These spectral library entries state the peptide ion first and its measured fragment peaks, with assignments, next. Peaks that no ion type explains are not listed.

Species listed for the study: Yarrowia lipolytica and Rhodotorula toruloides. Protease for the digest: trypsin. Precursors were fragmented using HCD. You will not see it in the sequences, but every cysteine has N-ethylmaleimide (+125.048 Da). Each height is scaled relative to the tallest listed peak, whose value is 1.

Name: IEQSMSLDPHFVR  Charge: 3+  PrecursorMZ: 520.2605
```
655.367 (rel. 1.000) [y(5)]
328.187 (rel. 0.971) [y(5)^2+]
215.139 (rel. 0.490) [a(2)]
650.313 (rel. 0.397) [y(11)-17^2+]
970.511 (rel. 0.302) [y(8)]
649.821 (rel. 0.290) [y(11)-18^2+]
243.133 (rel. 0.290) [b(2)]
770.393 (rel. 0.268) [y(6)]
594.796 (rel. 0.263) [y(10)^2+]
485.759 (rel. 0.262) [y(8)^2+]
421.255 (rel. 0.164) [y(3)]
658.826 (rel. 0.152) [y(11)^2+]
551.280 (rel. 0.138) [y(9)^2+]
723.344 (rel. 0.132) [y(12)^2+]
279.660 (rel. 0.131) [y(4)^2+]
1101.548 (rel. 0.131) [y(9)]
714.341 (rel. 0.125) [y(12)-18^2+]
883.475 (rel. 0.109) [y(7)]
1188.582 (rel. 0.101) [y(10)]
385.700 (rel. 0.093) [y(6)^2+]
175.118 (rel. 0.086) [y(1)]
216.097 (rel. 0.081) [int QS]
235.118 (rel. 0.080) [int PH]
442.244 (rel. 0.077) [y(7)^2+]
191.084 (rel. 0.072) [int SM-28]
219.079 (rel. 0.071) [int SM]
316.150 (rel. 0.071) [int SLD]
240.097 (rel. 0.066) [int EQ-18]
274.186 (rel. 0.064) [y(2)]
120.080 (rel. 0.059) [Imm-F]
371.192 (rel. 0.052) [b(3)]
173.128 (rel. 0.052) [int SL-28]
258.107 (rel. 0.051) [int EQ]
306.110 (rel. 0.046) [int SMS]
201.122 (rel. 0.043) [int SL]
288.102 (rel. 0.041) [int SMS-18]
```
Conf.: 0.99

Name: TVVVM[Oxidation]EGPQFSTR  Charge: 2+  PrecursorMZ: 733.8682
```
1068.476 (rel. 1.000) [y(9)]
792.400 (rel. 0.957) [y(7)]
921.442 (rel. 0.850) [y(8)]
201.123 (rel. 0.730) [b(2)]
1167.545 (rel. 0.697) [y(10)]
300.192 (rel. 0.620) [b(3)]
173.128 (rel. 0.559) [a(2)]
1266.613 (rel. 0.364) [y(11)]
1004.479 (rel. 0.309) [y(9)-64]
584.278 (rel. 0.296) [y(10)^2+]
534.743 (rel. 0.295) [y(9)^2+]
1103.547 (rel. 0.242) [y(10)-64]
633.812 (rel. 0.189) [y(11)^2+]
363.199 (rel. 0.186) [y(3)]
510.268 (rel. 0.183) [y(4)]
701.871 (rel. 0.154) [precursor-64^2+]
399.260 (rel. 0.134) [b(4)]
346.180 (rel. 0.117) [int VVM[Oxidation]]
1202.613 (rel. 0.114) [y(11)-64]
171.149 (rel. 0.109) [int VV-28]
552.279 (rel. 0.091) [y(10)-64^2+]
277.085 (rel. 0.087) [int M[Oxidation]E]
247.111 (rel. 0.087) [int VM[Oxidation]]
199.144 (rel. 0.079) [int VV]
376.154 (rel. 0.076) [int VM[Oxidation]E]
601.813 (rel. 0.075) [y(11)-64^2+]
276.167 (rel. 0.070) [y(2)]
175.119 (rel. 0.069) [y(1)]
546.295 (rel. 0.056) [b(5)]
371.266 (rel. 0.054) [a(4)]
675.339 (rel. 0.053) [b(6)]
528.286 (rel. 0.053) [b(5)-18]
475.222 (rel. 0.048) [int VVM[Oxidation]E]
903.432 (rel. 0.044) [y(8)-18]
282.182 (rel. 0.044) [b(3)-18]
502.745 (rel. 0.042) [y(9)-64^2+]
904.423 (rel. 0.036) [y(8)-17]
334.107 (rel. 0.036) [int M[Oxidation]EG]
714.352 (rel. 0.035) [b(7)-18]
433.175 (rel. 0.034) [int VM[Oxidation]EG]
575.272 (rel. 0.032) [y(10)-18^2+]
1050.465 (rel. 0.032) [y(9)-18]
657.326 (rel. 0.029) [b(6)-18]
525.739 (rel. 0.028) [y(9)-18^2+]
724.863 (rel. 0.028) [precursor-18^2+]
381.250 (rel. 0.026) [b(4)-18]
1149.533 (rel. 0.024) [y(10)-18]
259.075 (rel. 0.020) [int M[Oxidation]E-18]
624.804 (rel. 0.020) [y(11)-18^2+]
249.090 (rel. 0.020) [int M[Oxidation]E-28]
```
Conf.: 0.99

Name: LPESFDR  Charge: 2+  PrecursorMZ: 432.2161
```
375.675 (rel. 1.000) [y(6)^2+]
653.289 (rel. 0.396) [y(5)]
750.342 (rel. 0.334) [y(6)]
524.246 (rel. 0.316) [y(4)]
175.118 (rel. 0.100) [y(1)]
227.102 (rel. 0.095) [int PE]
199.107 (rel. 0.089) [int PE-28]
366.670 (rel. 0.084) [y(6)-18^2+]
635.280 (rel. 0.069) [y(5)-18]
183.149 (rel. 0.058) [a(2)]
211.144 (rel. 0.042) [b(2)]
120.080 (rel. 0.034) [Imm-F]
437.216 (rel. 0.022) [y(3)]
290.147 (rel. 0.013) [y(2)]
576.232 (rel. 0.012) [int PESFD]
314.134 (rel. 0.012) [int PES]
```
Conf.: 0.99